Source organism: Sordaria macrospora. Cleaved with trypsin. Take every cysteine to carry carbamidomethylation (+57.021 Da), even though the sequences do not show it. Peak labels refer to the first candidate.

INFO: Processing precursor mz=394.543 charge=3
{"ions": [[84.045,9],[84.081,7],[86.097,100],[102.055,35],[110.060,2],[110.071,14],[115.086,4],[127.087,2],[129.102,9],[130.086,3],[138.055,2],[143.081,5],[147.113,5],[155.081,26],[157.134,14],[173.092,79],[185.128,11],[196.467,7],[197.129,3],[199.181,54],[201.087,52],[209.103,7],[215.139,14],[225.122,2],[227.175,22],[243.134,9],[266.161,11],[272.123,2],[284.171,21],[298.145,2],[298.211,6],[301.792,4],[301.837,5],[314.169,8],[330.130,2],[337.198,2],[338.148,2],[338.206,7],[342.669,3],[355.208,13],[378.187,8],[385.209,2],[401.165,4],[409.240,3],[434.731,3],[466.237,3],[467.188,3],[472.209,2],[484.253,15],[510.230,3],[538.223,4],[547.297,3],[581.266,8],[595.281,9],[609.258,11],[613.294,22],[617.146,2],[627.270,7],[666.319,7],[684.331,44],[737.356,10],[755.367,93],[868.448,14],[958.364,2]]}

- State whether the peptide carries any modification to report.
  The answer is no.

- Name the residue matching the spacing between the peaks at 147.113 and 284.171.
  The spacing of 137.058 matches histidine (H), whose residue mass is 137.059.

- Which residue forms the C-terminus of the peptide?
  K = lysine.

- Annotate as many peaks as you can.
  147.11	y1
284.17	y2
355.21	y3
484.25	y4
613.29	y5
684.33	y6
342.67	y6 2+
755.37	y7
378.19	y7 2+
868.45	y8
434.73	y8 2+
201.09	b2
314.17	b3
129.10	y1-H2O
130.09	y1-NH3
266.16	y2-H2O
337.20	y3-H2O
466.24	y4-H2O
595.28	y5-H2O
298.15	y5-H2O 2+
666.32	y6-H2O
737.36	y7-H2O
409.24	b4-H2O
173.09	a2
115.09	internal-AA-CO
143.08	internal-AA
157.13	internal-LA-CO
185.13	internal-LA
199.18	internal-LL-CO
209.10	internal-AH
215.14	internal-EL-CO
225.12	internal-EL-H2O
227.18	internal-LL
243.13	internal-EL
272.12	internal-AAE
298.21	internal-LLA
330.13	internal-AEE
338.15	internal-EAH
385.21	internal-LAAE
401.17	internal-AAEE
467.19	internal-EEAH
84.05	imm(E-H2O)
84.08	imm(K-NH3)
86.10	imm(L/I)
102.06	imm(E)
110.07	imm(H)

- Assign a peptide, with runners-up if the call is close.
  1) AELLAAEEAHK | 99%

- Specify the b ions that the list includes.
  b2 and b3.